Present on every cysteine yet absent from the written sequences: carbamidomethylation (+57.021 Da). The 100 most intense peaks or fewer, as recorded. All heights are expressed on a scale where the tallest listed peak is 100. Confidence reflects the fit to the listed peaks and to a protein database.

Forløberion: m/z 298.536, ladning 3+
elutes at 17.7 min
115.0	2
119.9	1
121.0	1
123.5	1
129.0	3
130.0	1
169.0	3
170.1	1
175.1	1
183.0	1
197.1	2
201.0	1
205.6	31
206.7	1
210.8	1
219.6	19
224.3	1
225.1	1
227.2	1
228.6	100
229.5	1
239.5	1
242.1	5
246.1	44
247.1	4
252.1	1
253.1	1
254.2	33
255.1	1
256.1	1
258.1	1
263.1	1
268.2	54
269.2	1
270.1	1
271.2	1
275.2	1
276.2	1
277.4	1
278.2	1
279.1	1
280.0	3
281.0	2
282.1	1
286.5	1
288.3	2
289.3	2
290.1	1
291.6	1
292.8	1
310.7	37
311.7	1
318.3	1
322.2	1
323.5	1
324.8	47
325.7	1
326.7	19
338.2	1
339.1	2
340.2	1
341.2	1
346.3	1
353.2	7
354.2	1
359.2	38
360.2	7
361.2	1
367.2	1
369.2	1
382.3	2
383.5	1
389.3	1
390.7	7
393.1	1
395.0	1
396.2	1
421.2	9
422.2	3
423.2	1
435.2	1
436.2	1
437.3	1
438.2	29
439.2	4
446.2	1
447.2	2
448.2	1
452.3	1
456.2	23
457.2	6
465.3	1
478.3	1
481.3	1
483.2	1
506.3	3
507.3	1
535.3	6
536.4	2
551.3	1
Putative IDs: {"LKPVPIAR": "very strong"}
Modifications: none | Molecular formula: C42H76N12O9 | Protein match: Macrophage-capping protein (Capg, P24452) | Stretches of unproven order: P3-V4, A7-R8
Fragment annotation: y2 246.1, y3 359.2, y4 456.2, y4²⁺ 228.6, y6²⁺ 326.7, y7²⁺ 390.7, b2 242.1, b4 438.2, b4²⁺ 219.6, b5 535.3, b5²⁺ 268.2, b6²⁺ 324.8, b4-NH3 421.2, b4-NH3 isotope 422.2, y4 isotope 457.2, b5 isotope 536.4

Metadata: This sample is of Mus musculus origin. Recorded for this sample: strain: CD-1; material: seminal vesicle; health: orchidectomized; treatment: vehicle (corn oil); time: 5 days daily injection, 24 h after last dose. Enzymatic digestion was performed using trypsin. Instrument | LTQ Orbitrap Velos. Fragment tolerance: 0.5 m/z.